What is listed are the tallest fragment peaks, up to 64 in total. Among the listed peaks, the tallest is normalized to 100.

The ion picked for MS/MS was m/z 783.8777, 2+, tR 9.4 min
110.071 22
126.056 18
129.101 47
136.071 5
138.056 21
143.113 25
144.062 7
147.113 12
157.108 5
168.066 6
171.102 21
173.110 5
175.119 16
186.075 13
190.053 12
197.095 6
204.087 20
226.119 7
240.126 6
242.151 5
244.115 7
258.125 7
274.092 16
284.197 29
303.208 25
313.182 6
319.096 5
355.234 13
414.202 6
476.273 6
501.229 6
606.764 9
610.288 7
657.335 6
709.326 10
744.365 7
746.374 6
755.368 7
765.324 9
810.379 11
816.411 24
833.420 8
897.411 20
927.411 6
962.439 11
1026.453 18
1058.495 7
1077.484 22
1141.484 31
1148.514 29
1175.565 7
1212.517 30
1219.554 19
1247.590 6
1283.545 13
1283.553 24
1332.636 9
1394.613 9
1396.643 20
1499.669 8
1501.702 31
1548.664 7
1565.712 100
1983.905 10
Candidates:
1. GILAADESTGSM[Oxidation]DKR (confidence 99%)
Chemical formula: C62H107N19O26S
Monoisotopic mass: 1565.7355 Da
Share of listed intensity explained: 34%
Precursor neutral mass: 1565.741 Da
Order taken from the database: G10-K14
Identified fragments:
  1141.484 y10
  1212.517 y11
  284.197 b3
  1148.514 y11-CH4SO
  1283.553 y12
  1077.484 y10-CH4SO
  1396.643 y13
  897.411 y8
  1219.554 y12-CH4SO
  1026.453 y9
  175.119 y1
  355.234 b4
  810.379 y7
  709.326 y6
  1332.636 y13-CH4SO
  606.764 y11²⁺
  755.368 y14²⁺
  157.108 y1-H2O

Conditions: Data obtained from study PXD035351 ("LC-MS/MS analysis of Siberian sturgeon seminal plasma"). Organism of origin: Acipenser baerii. Proteolysis was carried out with trypsin. Acquisition instrument: Orbitrap Exploris 480.